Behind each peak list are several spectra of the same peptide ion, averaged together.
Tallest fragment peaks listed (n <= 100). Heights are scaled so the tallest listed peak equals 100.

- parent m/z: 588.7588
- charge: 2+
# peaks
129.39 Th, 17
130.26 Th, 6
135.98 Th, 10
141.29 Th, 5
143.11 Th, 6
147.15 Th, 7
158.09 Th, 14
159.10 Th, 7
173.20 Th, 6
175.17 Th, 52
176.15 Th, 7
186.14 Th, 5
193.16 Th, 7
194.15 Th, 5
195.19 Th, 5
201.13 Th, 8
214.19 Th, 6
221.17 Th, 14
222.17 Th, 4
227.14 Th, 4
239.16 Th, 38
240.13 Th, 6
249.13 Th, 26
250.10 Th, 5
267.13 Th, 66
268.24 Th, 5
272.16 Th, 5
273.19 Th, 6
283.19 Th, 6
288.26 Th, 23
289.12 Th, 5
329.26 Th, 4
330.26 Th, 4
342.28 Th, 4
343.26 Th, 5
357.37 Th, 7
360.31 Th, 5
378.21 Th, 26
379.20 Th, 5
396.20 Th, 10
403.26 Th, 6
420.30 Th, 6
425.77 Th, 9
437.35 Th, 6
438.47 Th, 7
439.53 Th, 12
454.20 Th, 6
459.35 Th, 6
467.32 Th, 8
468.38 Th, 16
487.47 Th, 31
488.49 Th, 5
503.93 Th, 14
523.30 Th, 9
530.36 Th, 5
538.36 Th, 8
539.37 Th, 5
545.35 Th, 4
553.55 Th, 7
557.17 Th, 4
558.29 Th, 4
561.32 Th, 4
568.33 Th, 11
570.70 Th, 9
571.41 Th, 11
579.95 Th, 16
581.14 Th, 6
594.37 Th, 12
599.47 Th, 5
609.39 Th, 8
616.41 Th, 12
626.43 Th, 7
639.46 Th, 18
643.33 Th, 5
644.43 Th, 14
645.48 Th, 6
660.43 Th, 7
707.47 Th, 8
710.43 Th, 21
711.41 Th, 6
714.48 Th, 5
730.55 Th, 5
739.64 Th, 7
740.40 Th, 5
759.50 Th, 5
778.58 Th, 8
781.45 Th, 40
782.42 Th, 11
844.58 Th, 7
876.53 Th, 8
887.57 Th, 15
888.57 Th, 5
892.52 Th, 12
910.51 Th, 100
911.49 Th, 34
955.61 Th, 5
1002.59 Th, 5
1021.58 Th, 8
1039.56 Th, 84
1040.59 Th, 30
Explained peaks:
175.17: y1
437.35: y3
568.33: y4
639.46: y5
710.43: y6
781.45: y7
910.51: y8
1039.56: y9
267.13: b2
396.20: b3
467.32: b4
538.36: b5
609.39: b6
740.40: b7
887.57: b8
1002.59: b9
158.09: y1-NH3
273.19: y2-NH3
420.30: y3-NH3
892.52: y8-H2O
1021.58: y9-H2O
249.13: b2-H2O
378.21: b3-H2O
239.16: a2
579.95: precursor-H2O++
379.20: b3-H2O M+1
711.41: y6 M+1
782.42: y7 M+1
888.57: b8 M+1
911.49: y8 M+1
1040.59: y9 M+1
Peptide call: HEEAAAMFDR [very strong, 99%]
Modified residues: none | Calculated monoisotopic mass: 1175.5030 Da | Explained intensity: 57%

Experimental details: Organism of origin: Zea mays. Dissociation method: HCD. Fragment tolerance: 0.5 m/z.